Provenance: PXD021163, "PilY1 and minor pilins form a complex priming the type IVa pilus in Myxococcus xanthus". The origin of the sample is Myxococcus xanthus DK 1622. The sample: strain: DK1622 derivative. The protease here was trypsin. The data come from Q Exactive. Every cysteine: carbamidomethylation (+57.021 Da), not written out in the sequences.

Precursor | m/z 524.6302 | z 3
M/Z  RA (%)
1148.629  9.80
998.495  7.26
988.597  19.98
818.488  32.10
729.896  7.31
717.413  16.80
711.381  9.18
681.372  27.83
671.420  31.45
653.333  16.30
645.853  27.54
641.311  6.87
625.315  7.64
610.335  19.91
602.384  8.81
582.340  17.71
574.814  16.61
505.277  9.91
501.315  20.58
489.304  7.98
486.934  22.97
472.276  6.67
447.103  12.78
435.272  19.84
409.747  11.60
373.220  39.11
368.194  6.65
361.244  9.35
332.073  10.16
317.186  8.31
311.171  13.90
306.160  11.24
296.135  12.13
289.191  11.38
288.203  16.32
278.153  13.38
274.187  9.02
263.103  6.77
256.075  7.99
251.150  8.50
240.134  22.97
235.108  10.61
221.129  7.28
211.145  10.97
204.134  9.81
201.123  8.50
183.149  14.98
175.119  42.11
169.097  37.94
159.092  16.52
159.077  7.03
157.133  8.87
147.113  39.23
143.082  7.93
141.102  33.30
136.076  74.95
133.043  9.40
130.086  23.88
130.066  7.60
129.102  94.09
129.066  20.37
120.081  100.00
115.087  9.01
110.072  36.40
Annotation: y1+ 175.119; y3+ 373.220; y4+ 501.315; y6+ 671.420; y7+ 818.488; y7++ 409.747; y9+ 988.597; y10+ 1148.629; y10++ 574.814; y11++ 610.335; y12++ 645.853; y13++ 681.372; y14++ 729.896; y14+++ 486.934; b2+ 211.145; b7+ 641.311; a2+ 183.149; PAA internal 240.134; PAAA internal 311.171; imm. F 120.081; imm. C(cam) 133.043
Proposed peptide: IPAAACGLFGLKPTR (prob. 99%)
PTMs: only the fixed ones
Elemental formula: C71H118N20O18S
Calculated mass: 1570.8654 Da
Precursor mass error: +2.2 ppm
Bond coverage: 12 of 14
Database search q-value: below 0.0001
From protein: 6-aminohexanoate-cyclic-dimer hydrolase (nylA, Q1CYM7)
Residues: 176-190
Protein's organism: Myxococcus xanthus
Observed mass: 1570.869 Da
Order not fixed by the main ion series: G10-L11, P13-T14
Probable second peptide in the scan: YSAHLTGEEFFLR, 3+, precursor 523.93. Ions: y2+ 288.203; y3+ 435.272; y4+ 582.340; y5+ 711.381; y8+ 998.495